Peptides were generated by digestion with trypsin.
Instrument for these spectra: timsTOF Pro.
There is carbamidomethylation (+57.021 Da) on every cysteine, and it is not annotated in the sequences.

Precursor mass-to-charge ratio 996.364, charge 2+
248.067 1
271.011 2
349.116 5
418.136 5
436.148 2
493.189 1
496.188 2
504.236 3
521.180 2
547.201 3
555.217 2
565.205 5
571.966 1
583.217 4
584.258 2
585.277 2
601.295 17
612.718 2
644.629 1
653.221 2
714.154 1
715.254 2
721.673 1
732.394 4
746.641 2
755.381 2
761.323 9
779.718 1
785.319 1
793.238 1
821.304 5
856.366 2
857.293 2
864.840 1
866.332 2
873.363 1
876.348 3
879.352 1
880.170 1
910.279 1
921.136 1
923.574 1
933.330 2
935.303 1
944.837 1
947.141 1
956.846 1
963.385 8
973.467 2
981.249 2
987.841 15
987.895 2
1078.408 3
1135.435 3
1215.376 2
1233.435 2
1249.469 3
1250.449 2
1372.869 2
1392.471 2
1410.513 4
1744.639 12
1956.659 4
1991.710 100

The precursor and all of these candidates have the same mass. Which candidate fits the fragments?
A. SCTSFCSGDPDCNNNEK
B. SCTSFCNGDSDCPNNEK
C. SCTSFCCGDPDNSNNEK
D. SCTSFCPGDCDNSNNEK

Candidate B.

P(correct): 0.99
Marked peaks: b2 at 248.07, b3 at 349.12, b4-H2O at 418.14, b4 at 436.15, int(CTSF) at 496.19, y4 at 504.24, b5-H2O at 565.21, b5 at 583.22, y5-NH3 at 584.26, y5 at 601.30, y6 at 761.32, b7 at 857.29, y7 at 876.35, y8 at 963.39, p-NH3++ at 987.84, y9 at 1078.41, y10 at 1135.44, y11 at 1249.47, y12-NH3 at 1392.47, y15 at 1744.64, p at 1991.71